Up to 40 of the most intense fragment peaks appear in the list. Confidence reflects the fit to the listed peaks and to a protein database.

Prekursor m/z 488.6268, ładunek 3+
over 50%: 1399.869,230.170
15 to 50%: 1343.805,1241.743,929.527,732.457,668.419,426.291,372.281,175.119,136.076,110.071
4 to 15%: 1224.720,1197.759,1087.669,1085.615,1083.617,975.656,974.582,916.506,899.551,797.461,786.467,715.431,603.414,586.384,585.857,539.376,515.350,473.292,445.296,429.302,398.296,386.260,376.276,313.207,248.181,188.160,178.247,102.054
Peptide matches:
1. [TMT6plex]-M[Oxidation]IIEEAK[TMT6plex]R 45%
2. [TMT6plex]-M[Oxidation]LLEEAK[TMT6plex]R 45%
I/L variants: identical fragment masses.
Peak labels, assuming the first: {"102.054": "immonium E", "175.119": "y1", "230.170": "whole tag", "426.291": "b2-CH4SO", "515.350": "y2-NH3", "539.376": "b3-CH4SO", "586.384": "y3-NH3", "603.414": "y3", "668.419": "b4-CH4SO", "715.431": "y4-NH3", "732.457": "y4", "797.461": "b5-CH4SO", "974.582": "y6", "1087.669": "y7"}

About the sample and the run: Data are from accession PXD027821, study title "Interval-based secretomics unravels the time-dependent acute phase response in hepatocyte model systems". The sample was obtained from Homo sapiens. Recorded for this sample: material: secretome (cell culture supernatant). Protease used: trypsin. The mass spectrometer used for acquisition was Q Exactive.